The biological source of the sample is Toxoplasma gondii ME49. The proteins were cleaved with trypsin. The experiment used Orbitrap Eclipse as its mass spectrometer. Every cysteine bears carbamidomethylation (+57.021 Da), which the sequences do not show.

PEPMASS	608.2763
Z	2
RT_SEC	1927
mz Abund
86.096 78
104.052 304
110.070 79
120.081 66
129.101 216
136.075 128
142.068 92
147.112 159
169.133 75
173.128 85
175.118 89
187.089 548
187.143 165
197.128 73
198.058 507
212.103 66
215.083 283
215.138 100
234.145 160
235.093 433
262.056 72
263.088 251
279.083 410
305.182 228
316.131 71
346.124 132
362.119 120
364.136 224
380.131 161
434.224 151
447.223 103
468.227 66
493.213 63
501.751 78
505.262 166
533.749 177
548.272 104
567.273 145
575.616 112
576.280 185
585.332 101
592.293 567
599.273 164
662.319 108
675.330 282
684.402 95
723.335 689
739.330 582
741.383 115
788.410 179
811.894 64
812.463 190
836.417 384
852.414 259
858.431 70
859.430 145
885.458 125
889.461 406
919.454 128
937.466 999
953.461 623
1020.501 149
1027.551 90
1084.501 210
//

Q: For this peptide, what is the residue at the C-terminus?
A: K, lysine.

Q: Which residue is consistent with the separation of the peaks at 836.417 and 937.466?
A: The match is threonine (T): gap 101.049, residue mass 101.048.

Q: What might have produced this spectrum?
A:
1) MM(+15.99)TIMSAEASK | 95%

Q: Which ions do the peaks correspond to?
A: 147.11 is y1 +K | 234.15 is y2 +S | 305.18 is y3 +A | 434.22 is y4 +E | 505.26 is y5 +A | 592.29 is y6 +S | 723.34 is y7 +M | 836.42 is y8 +I | 937.47 is y9 +T | 1084.50 is y10 +M(+15.99) | 279.08 is b2 +MM(+15.99) | 380.13 is b3 +T | 493.21 is b4 +I | 129.10 is y1-H2O | 919.45 is y9-H2O | 1020.50 is y10-CH4SO | 533.75 is y10-H2O²⁺ | 215.08 is b2-CH4SO | 316.13 is b3-CH4SO | 362.12 is b3-H2O | 599.27 is parent-H2O²⁺ | 86.10 is immonium L/I | 104.05 is immonium M
Likely also present: STGSAGAVAPELR (2+, m/z 608.32): 175.12 is y1 | 585.33 is y5 | 684.40 is y6 | 812.46 is y8 | 1027.55 is y11